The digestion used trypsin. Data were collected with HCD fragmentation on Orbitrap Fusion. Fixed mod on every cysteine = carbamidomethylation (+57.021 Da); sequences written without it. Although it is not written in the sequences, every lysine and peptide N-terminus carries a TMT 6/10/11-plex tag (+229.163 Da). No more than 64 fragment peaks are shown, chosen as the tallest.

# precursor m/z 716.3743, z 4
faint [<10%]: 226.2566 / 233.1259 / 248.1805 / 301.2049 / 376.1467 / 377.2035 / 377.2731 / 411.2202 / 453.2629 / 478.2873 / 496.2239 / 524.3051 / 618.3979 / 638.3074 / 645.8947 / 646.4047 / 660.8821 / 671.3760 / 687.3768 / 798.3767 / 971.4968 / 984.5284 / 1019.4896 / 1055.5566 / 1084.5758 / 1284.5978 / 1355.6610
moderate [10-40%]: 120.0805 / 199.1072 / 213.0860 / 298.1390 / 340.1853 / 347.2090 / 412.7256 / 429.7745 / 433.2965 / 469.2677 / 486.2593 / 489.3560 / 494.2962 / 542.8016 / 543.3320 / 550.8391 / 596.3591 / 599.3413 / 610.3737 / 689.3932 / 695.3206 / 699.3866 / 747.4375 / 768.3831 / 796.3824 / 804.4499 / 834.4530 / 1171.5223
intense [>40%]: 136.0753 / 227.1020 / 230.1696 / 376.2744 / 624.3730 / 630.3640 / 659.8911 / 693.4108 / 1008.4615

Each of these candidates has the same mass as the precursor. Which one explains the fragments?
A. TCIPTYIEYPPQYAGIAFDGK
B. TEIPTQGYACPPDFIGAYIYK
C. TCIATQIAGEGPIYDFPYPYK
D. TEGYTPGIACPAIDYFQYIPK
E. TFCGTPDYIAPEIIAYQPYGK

Candidate E.

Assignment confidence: 99%
Ions assigned:
120.0805	immonium F
136.0753	immonium Y
230.1696	intact tag
298.1390	internal APE
340.1853	internal PEI
347.2090	y_4 2+
376.1467	internal PDY
376.2744	y_1
411.2202	internal IAPE
433.2965	y_2
478.2873	b_2
524.3051	internal PEIIA
596.3591	y_3
638.3074	b_3
693.4108	y_4
768.3831	a_5
796.3824	b_5
804.4499	y_5-NH3
984.5284	y_6
1008.4615	b_7
1055.5566	y_7
1084.5758	y_17 2+
1171.5223	b_8
1284.5978	b_9
1355.6610	b_10